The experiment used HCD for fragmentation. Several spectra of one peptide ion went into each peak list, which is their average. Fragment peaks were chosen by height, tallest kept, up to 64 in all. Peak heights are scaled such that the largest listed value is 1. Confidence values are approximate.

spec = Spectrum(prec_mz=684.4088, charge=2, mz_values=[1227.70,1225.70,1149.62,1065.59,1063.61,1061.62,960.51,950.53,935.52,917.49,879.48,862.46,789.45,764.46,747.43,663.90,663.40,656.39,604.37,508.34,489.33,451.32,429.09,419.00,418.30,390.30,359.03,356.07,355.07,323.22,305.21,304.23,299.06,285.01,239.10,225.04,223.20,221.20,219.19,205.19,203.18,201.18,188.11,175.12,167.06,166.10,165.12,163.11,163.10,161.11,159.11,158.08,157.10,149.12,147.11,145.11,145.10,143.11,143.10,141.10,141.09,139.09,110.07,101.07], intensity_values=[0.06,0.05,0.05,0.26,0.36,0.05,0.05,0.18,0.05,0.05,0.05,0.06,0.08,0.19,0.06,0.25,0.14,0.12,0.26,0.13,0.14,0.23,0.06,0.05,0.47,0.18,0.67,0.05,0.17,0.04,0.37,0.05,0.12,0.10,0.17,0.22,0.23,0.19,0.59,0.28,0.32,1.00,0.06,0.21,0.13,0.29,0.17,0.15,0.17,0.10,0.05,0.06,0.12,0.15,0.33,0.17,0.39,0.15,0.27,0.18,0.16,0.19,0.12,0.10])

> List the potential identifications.
1. [+304.2054]-IADGQQK[+304.2054] (0.99)

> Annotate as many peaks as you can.
451.32 y1; 764.46 y4; 879.48 y5; 950.53 y6; 418.30 b1; 489.33 b2; 604.37 b3; 789.45 b5; 917.49 b6; 747.43 y4-17; 862.46 y5-17; 390.30 a1; 101.07 Imm-Q; 305.21 tag ion

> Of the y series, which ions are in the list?
y1, y4, y5 and y6.

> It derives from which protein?
Galactofuranose-binding protein YtfQ (ytfQ, P39325), residues 58 to 64.

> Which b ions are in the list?
b1, b2, b3, b5 and b6.

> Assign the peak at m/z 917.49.
Assignment for m/z 917.49: b6, i.e. the first 6 residues (IADGQQ), charge 1+.